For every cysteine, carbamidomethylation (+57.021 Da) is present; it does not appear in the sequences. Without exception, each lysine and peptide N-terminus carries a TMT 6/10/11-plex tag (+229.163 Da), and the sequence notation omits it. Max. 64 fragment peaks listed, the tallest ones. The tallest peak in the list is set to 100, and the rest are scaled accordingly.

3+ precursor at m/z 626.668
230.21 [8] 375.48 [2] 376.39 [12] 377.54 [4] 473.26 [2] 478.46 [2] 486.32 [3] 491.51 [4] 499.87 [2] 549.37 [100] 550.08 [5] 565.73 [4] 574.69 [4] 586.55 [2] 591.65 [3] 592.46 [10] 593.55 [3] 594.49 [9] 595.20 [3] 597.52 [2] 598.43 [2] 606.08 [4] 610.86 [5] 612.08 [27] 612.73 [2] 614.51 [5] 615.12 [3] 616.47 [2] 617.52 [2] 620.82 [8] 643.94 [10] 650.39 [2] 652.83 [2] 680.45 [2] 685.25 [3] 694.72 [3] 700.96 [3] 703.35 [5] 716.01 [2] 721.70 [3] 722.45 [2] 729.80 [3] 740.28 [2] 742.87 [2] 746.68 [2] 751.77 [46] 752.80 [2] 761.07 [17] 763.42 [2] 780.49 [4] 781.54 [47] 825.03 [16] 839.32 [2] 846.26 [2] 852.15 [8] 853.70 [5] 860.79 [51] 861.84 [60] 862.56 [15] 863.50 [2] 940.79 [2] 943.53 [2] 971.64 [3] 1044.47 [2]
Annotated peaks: no assignments
Putative peptide: unidentified
Precursor neutral mass: 1876.982 Da

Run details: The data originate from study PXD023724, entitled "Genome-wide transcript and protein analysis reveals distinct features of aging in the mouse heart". The analysed material came from Mus musculus. Whole hearts lysed in SDS buffer, reduced/alkylated, methanol/chloroform precipitated, Lys-C/trypsin digested, TMT 10-plex labelled, basic reversed-phase fractionated into 24 fractions, LC-MS/MS on Orbitrap Fusion. Sample details: strain: Diversity Outbred; material: heart; mixed in run: 10 mice of ages 6, 12 and 18 months, both sexes. Digestion of the proteins employed trypsin. The spectra come from Orbitrap Fusion, and fragmentation was by CID. Expect fragment mass errors of up to 0.5 m/z.